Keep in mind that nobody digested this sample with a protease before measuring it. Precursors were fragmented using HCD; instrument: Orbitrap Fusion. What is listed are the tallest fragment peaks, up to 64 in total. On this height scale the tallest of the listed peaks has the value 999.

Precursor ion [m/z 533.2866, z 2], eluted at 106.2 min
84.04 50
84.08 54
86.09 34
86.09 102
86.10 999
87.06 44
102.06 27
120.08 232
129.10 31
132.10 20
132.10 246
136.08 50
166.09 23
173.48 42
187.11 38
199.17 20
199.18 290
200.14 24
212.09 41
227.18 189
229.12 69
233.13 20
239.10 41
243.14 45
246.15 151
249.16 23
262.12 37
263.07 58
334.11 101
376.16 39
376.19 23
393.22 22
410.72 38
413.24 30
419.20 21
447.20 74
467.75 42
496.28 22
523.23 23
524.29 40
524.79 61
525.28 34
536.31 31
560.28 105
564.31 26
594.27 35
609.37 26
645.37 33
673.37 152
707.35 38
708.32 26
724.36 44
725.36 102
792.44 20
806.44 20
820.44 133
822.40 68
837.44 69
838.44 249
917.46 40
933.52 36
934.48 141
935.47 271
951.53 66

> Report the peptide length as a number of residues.
Number of residues: 9.

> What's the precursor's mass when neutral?
1064.559 Da, from (m/z − 1.00728) × 2.

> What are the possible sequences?
IIADM[+15.9949]LFNL
Assignment confidence: 99%
Runners-up: none

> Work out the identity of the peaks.
86.10 imm L/I | 199.18 a2 | 935.47 y8-NH3 | 132.10 y1 | 120.08 imm F | 227.18 b2 | 673.37 b6 | 246.15 y2 | 934.48 b8 | 820.44 b7 | 560.28 b5 | 334.11 internal ADM[+15.9949] | 447.20 internal IADM[+15.9949] | 229.12 y2-NH3 | 263.07 internal DM[+15.9949] | 87.06 imm N | 524.29 parent-H2O++ | 917.46 b8-NH3 | 376.16 internal DM[+15.9949]L | 262.12 internal FN | 645.37 a6 | 413.24 b4 | 609.37 b6-CH4SO | 523.23 internal DM[+15.9949]LF | 376.19 y3-NH3 | 496.28 b5-CH4SO | 393.22 y3 | 792.44 a7

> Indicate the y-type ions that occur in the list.
y1, y2 and y3.

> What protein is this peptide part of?
Etoposide-induced protein 2.4 homolog (EI24, O14681), residues 170 to 178.

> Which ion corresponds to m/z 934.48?
m/z 934.48, ion b8, the first 8 residues (IIADMLFN), charge 1+.